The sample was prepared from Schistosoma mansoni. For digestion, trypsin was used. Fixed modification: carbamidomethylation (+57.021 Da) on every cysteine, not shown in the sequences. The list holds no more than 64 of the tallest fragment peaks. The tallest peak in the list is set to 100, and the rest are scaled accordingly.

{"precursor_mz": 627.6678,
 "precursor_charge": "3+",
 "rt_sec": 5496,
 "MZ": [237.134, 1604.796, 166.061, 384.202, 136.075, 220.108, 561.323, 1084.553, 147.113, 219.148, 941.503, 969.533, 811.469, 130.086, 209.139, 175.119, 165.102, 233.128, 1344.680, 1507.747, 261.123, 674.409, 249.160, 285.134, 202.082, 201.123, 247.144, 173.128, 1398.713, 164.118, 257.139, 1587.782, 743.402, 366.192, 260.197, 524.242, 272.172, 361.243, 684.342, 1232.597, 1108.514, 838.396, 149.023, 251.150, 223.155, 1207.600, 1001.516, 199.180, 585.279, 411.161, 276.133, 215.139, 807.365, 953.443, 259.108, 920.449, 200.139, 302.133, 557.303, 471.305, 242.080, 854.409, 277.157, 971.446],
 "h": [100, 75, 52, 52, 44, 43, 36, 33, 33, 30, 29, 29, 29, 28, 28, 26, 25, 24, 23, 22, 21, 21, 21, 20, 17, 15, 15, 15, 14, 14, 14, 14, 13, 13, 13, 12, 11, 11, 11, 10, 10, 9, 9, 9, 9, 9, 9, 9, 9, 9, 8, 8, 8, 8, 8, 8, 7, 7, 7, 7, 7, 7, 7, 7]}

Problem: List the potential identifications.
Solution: VHFVSNIDGTHIAETLK, probability 99%

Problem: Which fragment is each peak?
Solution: 147.11 y(1) +K, 260.20 y(2) +L, 361.24 y(3) +T, 561.32 y(5) +AE, 674.41 y(6) +I, 811.47 y(7) +H, 969.53 y(9) +GT, 1084.55 y(10) +D, 1398.71 y(13) +SNI, 237.13 b(2) +VH, 384.20 b(3) +F, 684.34 b(6) +VSN, 130.09 y(1)-NH3, 366.19 b(3)-H2O, 209.14 a(2), 202.08 SN internal, 215.14 TL internal, 219.15 FV-CO internal, 223.16 HI-CO internal, 247.14 FV internal, 251.15 HI internal, 257.14 HF-CO internal, 285.13 HF internal, 302.13 AET internal, 411.16 DGTH internal

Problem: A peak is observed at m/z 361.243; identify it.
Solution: What appears at m/z 361.243 is y(3), namely the last 3 residues (TLK), charge 1+.

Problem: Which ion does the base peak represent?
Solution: m/z 237.134 is due to b(2), that is, the first 2 residues (VH), charge 1+.

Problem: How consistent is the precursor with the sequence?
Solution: The error is +1.3 ppm, given a calculated m/z of 627.6670.